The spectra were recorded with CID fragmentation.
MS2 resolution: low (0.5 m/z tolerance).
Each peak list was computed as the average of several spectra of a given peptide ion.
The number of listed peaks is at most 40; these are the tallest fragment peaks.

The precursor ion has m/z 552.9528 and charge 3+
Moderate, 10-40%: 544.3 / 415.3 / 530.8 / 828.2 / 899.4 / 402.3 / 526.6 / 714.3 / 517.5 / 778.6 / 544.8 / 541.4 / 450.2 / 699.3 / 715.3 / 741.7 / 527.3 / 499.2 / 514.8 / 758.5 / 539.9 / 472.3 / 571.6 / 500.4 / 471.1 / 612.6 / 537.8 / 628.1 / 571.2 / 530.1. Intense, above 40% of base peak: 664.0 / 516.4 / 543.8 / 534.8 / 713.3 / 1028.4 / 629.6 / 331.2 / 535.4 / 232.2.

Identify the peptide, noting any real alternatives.
LEEVEDLAEINAVGR - near certain

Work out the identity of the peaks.
232.2 y2, 331.2 y3, 402.3 y4, 516.4 y5, 629.6 y6, 758.5 y7, 415.3 y8(2+), 471.1 b4, 828.2 b7, 899.4 b8, 450.2 b8(2+), 1028.4 b9, 514.8 b9(2+), 571.6 b10(2+), 628.1 b11(2+), 664.0 b12(2+), 713.3 b13(2+), 499.2 y5-17, 517.5 y5 13C

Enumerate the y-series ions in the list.
y2, y3, y4, y5, y6, y7 and y8.